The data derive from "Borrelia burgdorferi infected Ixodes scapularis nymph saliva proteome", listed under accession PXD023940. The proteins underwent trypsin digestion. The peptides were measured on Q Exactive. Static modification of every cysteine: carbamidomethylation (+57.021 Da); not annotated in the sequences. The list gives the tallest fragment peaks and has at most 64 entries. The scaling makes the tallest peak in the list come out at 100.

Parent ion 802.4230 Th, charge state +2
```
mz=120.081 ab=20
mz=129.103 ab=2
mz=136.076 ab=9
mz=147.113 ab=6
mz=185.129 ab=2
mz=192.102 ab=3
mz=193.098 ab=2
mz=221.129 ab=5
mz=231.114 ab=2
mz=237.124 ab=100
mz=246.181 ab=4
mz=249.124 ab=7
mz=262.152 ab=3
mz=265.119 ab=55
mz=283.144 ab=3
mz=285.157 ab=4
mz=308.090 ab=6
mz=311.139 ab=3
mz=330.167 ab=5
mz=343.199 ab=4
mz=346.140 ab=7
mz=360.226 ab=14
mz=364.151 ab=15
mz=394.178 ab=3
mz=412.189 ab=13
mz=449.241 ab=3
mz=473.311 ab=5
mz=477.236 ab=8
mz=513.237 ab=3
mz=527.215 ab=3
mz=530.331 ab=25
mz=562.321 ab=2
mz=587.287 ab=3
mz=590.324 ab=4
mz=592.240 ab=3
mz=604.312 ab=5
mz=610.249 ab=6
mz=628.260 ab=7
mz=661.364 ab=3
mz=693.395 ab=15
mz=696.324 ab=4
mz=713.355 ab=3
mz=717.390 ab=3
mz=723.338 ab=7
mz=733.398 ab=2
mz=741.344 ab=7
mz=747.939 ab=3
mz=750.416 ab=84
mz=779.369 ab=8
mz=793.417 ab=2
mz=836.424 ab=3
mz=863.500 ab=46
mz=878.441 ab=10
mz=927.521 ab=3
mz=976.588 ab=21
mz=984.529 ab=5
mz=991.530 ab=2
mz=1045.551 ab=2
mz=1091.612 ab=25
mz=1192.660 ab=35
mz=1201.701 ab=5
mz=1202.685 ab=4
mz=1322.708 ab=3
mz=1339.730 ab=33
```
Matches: {"TYFTDLLGYGLNVK": "confident, 99%"}
Modified residues: none; Monoisotopic mass: 1602.8294 Da; Mass error: +1.3 ppm; Backbone bonds with an ion: 12 of 13; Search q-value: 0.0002; Organism: Ixodes scapularis; Neutral mass: 1602.831 Da; Residues whose order the peaks leave open: T1-Y2
Fragment annotation:
```
mz=120.081 ab=20 annotation=imm. F
mz=129.103 ab=2 annotation=y1-H2O
mz=136.076 ab=9 annotation=imm. Y
mz=147.113 ab=6 annotation=y1
mz=185.129 ab=2 annotation=?
mz=192.102 ab=3 annotation=?
mz=193.098 ab=2 annotation=?
mz=221.129 ab=5 annotation=int. FT-CO
mz=231.114 ab=2 annotation=int. FT-H2O
mz=237.124 ab=100 annotation=a2
mz=246.181 ab=4 annotation=y2
mz=249.124 ab=7 annotation=int. FT
mz=262.152 ab=3 annotation=?
mz=265.119 ab=55 annotation=b2
mz=283.144 ab=3 annotation=int. YF-CO
mz=285.157 ab=4 annotation=int. GLN
mz=308.090 ab=6 annotation=?
mz=311.139 ab=3 annotation=int. YF
mz=330.167 ab=5 annotation=int. TDL
mz=343.199 ab=4 annotation=y3-NH3
mz=346.140 ab=7 annotation=int. FTD-H2O
mz=360.226 ab=14 annotation=y3
mz=364.151 ab=15 annotation=int. FTD
mz=394.178 ab=3 annotation=b3-H2O
mz=412.189 ab=13 annotation=b3
mz=449.241 ab=3 annotation=?
mz=473.311 ab=5 annotation=y4
mz=477.236 ab=8 annotation=int. FTDL
mz=513.237 ab=3 annotation=b4
mz=527.215 ab=3 annotation=int. YFTD
mz=530.331 ab=25 annotation=y5
mz=562.321 ab=2 annotation=?
mz=587.287 ab=3 annotation=?
mz=590.324 ab=4 annotation=?
mz=592.240 ab=3 annotation=?
mz=604.312 ab=5 annotation=?
mz=610.249 ab=6 annotation=b5-H2O
mz=628.260 ab=7 annotation=b5
mz=661.364 ab=3 annotation=y12-H2O²⁺
mz=693.395 ab=15 annotation=y6
mz=696.324 ab=4 annotation=?
mz=713.355 ab=3 annotation=a6
mz=717.390 ab=3 annotation=?
mz=723.338 ab=7 annotation=b6-H2O
mz=733.398 ab=2 annotation=?
mz=741.344 ab=7 annotation=b6
mz=747.939 ab=3 annotation=?
mz=750.416 ab=84 annotation=y7
mz=779.369 ab=8 annotation=?
mz=793.417 ab=2 annotation=p-H2O²⁺
mz=836.424 ab=3 annotation=b7-H2O
mz=863.500 ab=46 annotation=y8
mz=878.441 ab=10 annotation=?
mz=927.521 ab=3 annotation=?
mz=976.588 ab=21 annotation=y9
mz=984.529 ab=5 annotation=?
mz=991.530 ab=2 annotation=?
mz=1045.551 ab=2 annotation=?
mz=1091.612 ab=25 annotation=y10
mz=1192.660 ab=35 annotation=y11
mz=1201.701 ab=5 annotation=?
mz=1202.685 ab=4 annotation=?
mz=1322.708 ab=3 annotation=y12-NH3
mz=1339.730 ab=33 annotation=y12
```